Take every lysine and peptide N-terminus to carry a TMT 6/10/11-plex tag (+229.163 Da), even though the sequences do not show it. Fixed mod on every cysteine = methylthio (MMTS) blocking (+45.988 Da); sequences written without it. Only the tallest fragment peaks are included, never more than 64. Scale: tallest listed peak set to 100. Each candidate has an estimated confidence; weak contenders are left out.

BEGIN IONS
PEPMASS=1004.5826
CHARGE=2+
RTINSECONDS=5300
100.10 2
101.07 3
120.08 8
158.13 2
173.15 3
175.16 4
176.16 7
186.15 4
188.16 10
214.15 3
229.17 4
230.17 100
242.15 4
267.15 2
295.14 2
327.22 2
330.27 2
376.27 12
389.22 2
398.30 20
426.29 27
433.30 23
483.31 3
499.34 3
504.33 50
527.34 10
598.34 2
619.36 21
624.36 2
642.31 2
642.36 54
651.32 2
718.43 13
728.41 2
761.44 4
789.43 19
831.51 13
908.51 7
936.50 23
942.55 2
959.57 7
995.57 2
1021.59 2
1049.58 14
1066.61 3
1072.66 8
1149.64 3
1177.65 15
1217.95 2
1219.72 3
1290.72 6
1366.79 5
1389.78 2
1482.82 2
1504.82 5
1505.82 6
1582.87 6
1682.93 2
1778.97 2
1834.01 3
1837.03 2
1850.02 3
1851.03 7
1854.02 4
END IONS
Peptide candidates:
  PVTDFFLQLVDAGK (secure)
Modifications: only the fixed ones
Elemental formula: C89[13C]8H152N18[15N]2O25
Matched intensity: 86%
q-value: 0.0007
Protein match: Leucine-rich PPR motif-containing protein, mitochondrial (LRPPRC, G1T8M9)
Protein positions: 1316-1329
Precursor neutral mass: 2007.151 Da
Annotated peaks: 101.07 imm Q; 120.08 imm F; 214.15 internal LQ-CO; 230.17 intact tag; 242.15 internal LQ; 267.15 internal FF-CO; 295.14 internal FF; 327.22 b1; 376.27 y1; 389.22 internal FLQ; 398.30 a2; 426.29 b2; 433.30 y2; 499.34 a3; 504.33 y3; 527.34 b3; 619.36 y4; 624.36 b4-H2O; 642.36 b4; 718.43 y5; 761.44 a5; 789.43 b5; 831.51 y6; 908.51 a6; 936.50 b6; 942.55 y7-NH3; 959.57 y7; 995.57 precursor-H2O^2+; 1021.59 a7; 1049.58 b7; 1072.66 y8; 1149.64 a8; 1177.65 b8; 1219.72 y9; 1290.72 b9; 1366.79 y10; 1504.82 b11; 1505.82 b11 isotope; 1582.87 y12

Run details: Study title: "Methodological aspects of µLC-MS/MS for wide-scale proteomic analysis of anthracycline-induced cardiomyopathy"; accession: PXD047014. Derived from Oryctolagus cuniculus. Sample conditions: strain: New Zealand White; material: left ventricular myocardium; tmt channels: daunorubicin-treated and saline control, 3 animals each. Digest: trypsin. Fragmentation by HCD; spectra measured on Q Exactive.